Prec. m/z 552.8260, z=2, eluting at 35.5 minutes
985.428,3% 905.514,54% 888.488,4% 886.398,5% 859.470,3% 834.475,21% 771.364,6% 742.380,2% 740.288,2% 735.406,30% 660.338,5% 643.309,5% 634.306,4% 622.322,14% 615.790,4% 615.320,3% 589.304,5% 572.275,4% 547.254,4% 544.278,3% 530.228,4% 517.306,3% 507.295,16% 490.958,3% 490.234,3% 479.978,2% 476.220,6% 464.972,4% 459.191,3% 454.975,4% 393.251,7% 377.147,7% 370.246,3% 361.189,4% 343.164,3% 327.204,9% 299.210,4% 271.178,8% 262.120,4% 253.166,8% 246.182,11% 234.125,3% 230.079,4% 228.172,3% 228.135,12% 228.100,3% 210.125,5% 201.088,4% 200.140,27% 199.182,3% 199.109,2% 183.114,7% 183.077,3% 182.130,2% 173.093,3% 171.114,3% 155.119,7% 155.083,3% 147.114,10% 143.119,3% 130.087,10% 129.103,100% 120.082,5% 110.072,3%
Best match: AKAVIDNFVK
Probability correct: 99%
Modified residues: none; Chemical formula: C51H85N13O14; Calculated mass: 1103.6339 Da; Bonds covered: 9 of 9; Protein: Probable ATP-dependent RNA helicase DDX43 (DDX43, Q9NXZ2); Organism: Homo sapiens; Neutral mass: 1103.637 Da
Ions assigned: 129.103 y1-H2O+, 905.514 y8+, 735.406 y6+, 200.140 b2+, 834.475 y7+, 507.295 y4+, 622.322 y5+, 246.182 y2+, 147.114 y1+, 130.087 y1-NH3+, 253.166 b3-H2O+, 271.178 b3+, 183.114 b2-NH3+, 377.147 internal DNF, 393.251 y3+, 120.082 immonium F, 361.189 internal NFV, 299.210 internal KAV, 262.120 internal NF, 888.488 y8-NH3+, 230.079 internal DN, 490.234 internal IDNF, 370.246 b4+, 343.164 internal IDN, 171.114 internal AV, 517.306 y9++, 234.125 internal NF-CO, 143.119 internal AV-CO, 228.172 y2-H2O+, 859.470 b8+, 182.130 b2-H2O+

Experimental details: Species: Homo sapiens. The protease used was trypsin. MS/MS fragmentation: HCD.